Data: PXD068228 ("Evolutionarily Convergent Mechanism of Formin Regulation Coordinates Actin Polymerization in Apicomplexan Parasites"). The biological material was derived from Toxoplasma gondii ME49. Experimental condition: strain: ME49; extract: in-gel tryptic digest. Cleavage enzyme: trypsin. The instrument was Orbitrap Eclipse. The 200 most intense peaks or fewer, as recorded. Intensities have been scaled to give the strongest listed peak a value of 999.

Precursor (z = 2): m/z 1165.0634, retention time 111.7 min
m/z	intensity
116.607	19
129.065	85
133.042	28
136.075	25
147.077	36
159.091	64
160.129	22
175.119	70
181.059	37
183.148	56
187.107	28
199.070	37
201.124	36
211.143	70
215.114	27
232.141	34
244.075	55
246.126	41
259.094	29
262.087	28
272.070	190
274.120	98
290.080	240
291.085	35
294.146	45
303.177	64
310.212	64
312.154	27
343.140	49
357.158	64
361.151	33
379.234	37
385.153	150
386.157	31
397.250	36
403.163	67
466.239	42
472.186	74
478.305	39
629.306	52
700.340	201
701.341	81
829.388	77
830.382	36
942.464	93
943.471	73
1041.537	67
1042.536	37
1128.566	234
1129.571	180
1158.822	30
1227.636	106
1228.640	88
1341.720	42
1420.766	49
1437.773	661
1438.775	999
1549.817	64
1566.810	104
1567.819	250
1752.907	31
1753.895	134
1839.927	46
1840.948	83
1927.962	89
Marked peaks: 175.12 y1 +R, 232.14 y2 +G, 303.18 y3 +A, 466.24 y4 +Y, 629.31 y5 +Y, 700.34 y6 +A, 829.39 y7 +E, 942.46 y8 +L, 1041.54 y9 +V, 1128.57 y10 +S, 1227.64 y11 +V, 1437.77 y13 +PL, 1566.81 y14 +E, 1752.91 y15 +W, 1839.93 y16 +S, 290.08 b2 +EC[Carbamidomethyl], 403.16 b3 +L, 215.11 y2-NH3, 272.07 b2-H2O, 385.15 b3-H2O, 472.19 b4-H2O, 262.09 a2, 129.07 int. AG, 183.15 int. PL-CO, 187.11 int. VS, 201.12 int. LS, 211.14 int. PL, 246.13 int. C[Carbamidomethyl]L-CO, 274.12 int. C[Carbamidomethyl]L, 310.21 int. PLV, 343.14 int. C[Carbamidomethyl]LS-H2O, 361.15 int. C[Carbamidomethyl]LS, 133.04 imm. C(cam), 136.08 imm. Y, 159.09 imm. W, 291.09 b2 iso1, 386.16 b3-H2O iso1, 701.34 y6 iso1, 943.47 y8 iso1, 1042.54 y9 iso1, 1129.57 y10 iso1, 1228.64 y11 iso1, 1438.78 y13 iso1
Candidate: EC[Carbamidomethyl]LSSWEPLVSVLEAYYAGR 99%
Modified residues: carbamidomethylation on C2
Calculated monoisotopic mass: 2328.1096 Da
From protein: Myosin-A (O00934)
Observed mass: 2328.112 Da
Order not fixed by the main ion series: E1-C2, P8-L9